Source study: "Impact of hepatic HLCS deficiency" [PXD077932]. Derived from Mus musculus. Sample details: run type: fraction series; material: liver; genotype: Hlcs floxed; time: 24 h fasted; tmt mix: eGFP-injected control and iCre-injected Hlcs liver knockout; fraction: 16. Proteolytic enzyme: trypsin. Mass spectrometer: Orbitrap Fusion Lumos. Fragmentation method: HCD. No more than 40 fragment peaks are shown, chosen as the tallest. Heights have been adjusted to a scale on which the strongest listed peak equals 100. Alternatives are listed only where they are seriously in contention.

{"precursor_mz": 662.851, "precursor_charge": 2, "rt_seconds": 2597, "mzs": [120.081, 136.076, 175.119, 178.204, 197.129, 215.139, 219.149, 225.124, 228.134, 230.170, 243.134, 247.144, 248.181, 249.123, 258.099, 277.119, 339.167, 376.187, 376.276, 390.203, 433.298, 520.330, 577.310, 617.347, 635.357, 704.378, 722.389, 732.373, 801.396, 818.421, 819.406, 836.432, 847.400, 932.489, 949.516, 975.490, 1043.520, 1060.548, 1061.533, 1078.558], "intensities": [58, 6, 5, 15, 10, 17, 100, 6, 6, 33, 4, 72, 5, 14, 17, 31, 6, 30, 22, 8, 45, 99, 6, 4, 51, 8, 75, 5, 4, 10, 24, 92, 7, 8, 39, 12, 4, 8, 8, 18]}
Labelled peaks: 376.276 y1 +K(+229.16), 433.298 y2 +G, 520.330 y3 +S, 635.357 y4 +D, 722.389 y5 +S, 836.432 y6 +N, 949.516 y7 +L, 1078.558 y8 +E, 247.144 b2 +VF, 376.187 b3 +E, 617.347 y4-H2O, 704.378 y5-H2O, 818.421 y6-H2O, 819.406 y6-NH3, 932.489 y7-NH3, 1060.548 y8-H2O, 1061.533 y8-NH3, 219.149 a2, 215.139 internal EL-CO, 225.124 internal EL-H2O, 228.134 internal LN, 243.134 internal EL, 249.123 internal FE-CO, 277.119 internal FE, 390.203 internal FEL, 120.081 Imm-F, 230.170 whole tag
Possible sequences:
  VFELNSDSGK(+229.16) - secure
Modifications: a TMT 6/10/11-plex tag on K10
Chemical formula: C55[13C]4H94N13[15N]O20
Backbone bonds with an ion: 8 of 9
Protein: BSD domain-containing protein 1 (Bsdc1, Q80Y55)
Position in protein: 364-373